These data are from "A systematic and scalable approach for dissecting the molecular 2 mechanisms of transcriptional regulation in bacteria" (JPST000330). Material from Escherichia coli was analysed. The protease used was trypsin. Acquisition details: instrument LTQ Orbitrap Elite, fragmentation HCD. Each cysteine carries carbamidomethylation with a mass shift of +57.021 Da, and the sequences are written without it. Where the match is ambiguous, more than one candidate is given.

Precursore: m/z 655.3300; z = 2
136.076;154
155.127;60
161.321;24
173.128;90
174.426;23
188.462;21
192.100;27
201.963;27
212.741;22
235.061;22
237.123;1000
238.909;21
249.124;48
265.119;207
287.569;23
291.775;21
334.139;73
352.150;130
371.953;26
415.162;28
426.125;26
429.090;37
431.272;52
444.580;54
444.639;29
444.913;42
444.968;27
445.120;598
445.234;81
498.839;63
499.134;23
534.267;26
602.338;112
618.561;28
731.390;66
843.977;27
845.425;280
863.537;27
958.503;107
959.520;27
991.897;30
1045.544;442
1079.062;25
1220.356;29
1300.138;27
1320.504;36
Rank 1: TYSINEGNYIK[+8.0142] [0.99]
Mods: a heavy SILAC label on K11
Chemical formula: C52[13C]6H88N12[15N]2O20
Monoisotopic mass: 1308.6441 Da
Share of listed intensity explained: 61%
Bonds covered: 7 of 10
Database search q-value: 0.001
Protein match: Fructose-1,6-bisphosphatase class 1 (fbp, Q8XCF0)
Taxon: Escherichia coli
Neutral mass: 1308.645 Da
Stretches of unproven order: T1-Y2, G7-N8, Y9-I10
Annotation: [(136.076, "Y immonium"), (155.127, "y1"), (237.123, "a2"), (265.119, "b2"), (334.139, "b3-18"), (352.150, "b3"), (431.272, "y3"), (602.338, "y5"), (731.390, "y6"), (845.425, "y7"), (958.503, "y8"), (1045.544, "y9")]